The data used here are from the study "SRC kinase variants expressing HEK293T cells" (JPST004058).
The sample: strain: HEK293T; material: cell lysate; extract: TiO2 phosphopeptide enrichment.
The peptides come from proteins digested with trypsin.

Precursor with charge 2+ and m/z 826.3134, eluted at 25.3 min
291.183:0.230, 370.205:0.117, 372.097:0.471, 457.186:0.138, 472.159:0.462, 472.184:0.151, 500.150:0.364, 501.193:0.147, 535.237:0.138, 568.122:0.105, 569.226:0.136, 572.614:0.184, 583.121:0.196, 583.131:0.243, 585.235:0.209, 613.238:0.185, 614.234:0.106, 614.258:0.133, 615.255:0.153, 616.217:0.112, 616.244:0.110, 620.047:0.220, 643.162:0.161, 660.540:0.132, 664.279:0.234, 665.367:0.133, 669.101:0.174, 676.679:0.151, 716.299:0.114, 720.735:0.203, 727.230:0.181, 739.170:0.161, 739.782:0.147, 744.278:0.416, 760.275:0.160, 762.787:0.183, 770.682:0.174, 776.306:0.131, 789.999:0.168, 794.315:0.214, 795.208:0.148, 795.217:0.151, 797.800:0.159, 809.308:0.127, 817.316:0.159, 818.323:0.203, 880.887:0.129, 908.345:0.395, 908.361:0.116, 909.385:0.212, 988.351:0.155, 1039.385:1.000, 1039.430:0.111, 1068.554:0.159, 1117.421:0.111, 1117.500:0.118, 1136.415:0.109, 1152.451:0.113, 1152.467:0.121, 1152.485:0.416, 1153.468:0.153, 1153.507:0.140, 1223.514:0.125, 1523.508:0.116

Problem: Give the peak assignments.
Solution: 372.097 b3, 472.159 a5, 500.150 b5, 535.237 y5, 613.238 b6, 664.279 y6, 744.278 b7, 776.306 y7-NH3, 797.800 y14++, 817.316 prec-H2O++, 908.345 y8, 988.351 b9, 1039.385 y9, 1152.467 y10, 1153.468 y10 13C, 1223.514 y11

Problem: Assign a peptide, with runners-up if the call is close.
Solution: GAY(+79.97)GALMDEEDEGSK
Estimated confidence: 0.99

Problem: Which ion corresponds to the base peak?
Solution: m/z 1039.385 is assigned as y9, that is, the last 9 residues (MDEEDEGSK), charge 1+.

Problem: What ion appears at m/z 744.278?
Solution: m/z 744.278 = b7; the first 7 residues (GAYGALM), charge 1+.